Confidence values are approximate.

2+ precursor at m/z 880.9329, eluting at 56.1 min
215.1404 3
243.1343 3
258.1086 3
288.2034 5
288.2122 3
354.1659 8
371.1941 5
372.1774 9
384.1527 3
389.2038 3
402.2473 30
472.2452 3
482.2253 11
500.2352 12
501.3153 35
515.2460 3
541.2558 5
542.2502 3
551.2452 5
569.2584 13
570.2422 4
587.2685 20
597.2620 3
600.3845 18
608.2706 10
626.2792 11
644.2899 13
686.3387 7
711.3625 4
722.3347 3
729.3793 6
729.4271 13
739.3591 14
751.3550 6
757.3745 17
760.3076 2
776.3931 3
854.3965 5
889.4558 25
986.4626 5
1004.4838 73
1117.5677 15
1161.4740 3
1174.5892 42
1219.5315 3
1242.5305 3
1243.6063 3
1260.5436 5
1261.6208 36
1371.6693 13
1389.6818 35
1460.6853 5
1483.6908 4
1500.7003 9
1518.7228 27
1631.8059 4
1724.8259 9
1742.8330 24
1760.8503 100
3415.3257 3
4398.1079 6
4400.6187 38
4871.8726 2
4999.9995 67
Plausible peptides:
* ELEQSGIDC[Carbamidomethyl]EVVNLR | confident, 99%
Modified residues: carbamidomethylation on C9
Chemical formula: C72H121N21O28S
Theoretical neutral mass: 1759.8411 Da
Mass error: +5.8 ppm
Explained intensity: 75%
Backbone bonds with an ion: 13 of 14
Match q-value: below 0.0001
Neutral mass: 1759.851 Da
Peak labels:
y2 288.2034
y3 402.2473
y4 501.3153
y5 600.3845
y6 729.4271
y7 889.4558
y8 1004.4838
y9 1117.5677
y10 1174.5892
y11 1261.6208
y12 1389.6818
y13 1518.7228
y14 1631.8059
b2 243.1343
b3 372.1774
b4 500.2352
b5 587.2685
b6 644.2899
b7 757.3745
b10 1161.4740
b11 1260.5436
y11-H2O 1243.6063
y12-H2O 1371.6693
y12-H2O++ 686.3387
y13-H2O 1500.7003
y13-NH3++ 751.3550
b3-H2O 354.1659
b4-H2O 482.2253
b5-H2O 569.2584
b5-NH3 570.2422
b6-H2O 626.2792
b7-H2O 739.3591
b8-H2O 854.3965
b11-H2O 1242.5305
a2 215.1404
a7 729.3793
p 1760.8503
int. EQ 258.1086
int. LEQ 371.1941

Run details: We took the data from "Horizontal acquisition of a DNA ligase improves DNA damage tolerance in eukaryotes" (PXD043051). Species of origin: Adineta vaga. The sample: material: whole animal soluble protein extract. Cleavage enzyme: trypsin. The peptides were measured on timsTOF Pro.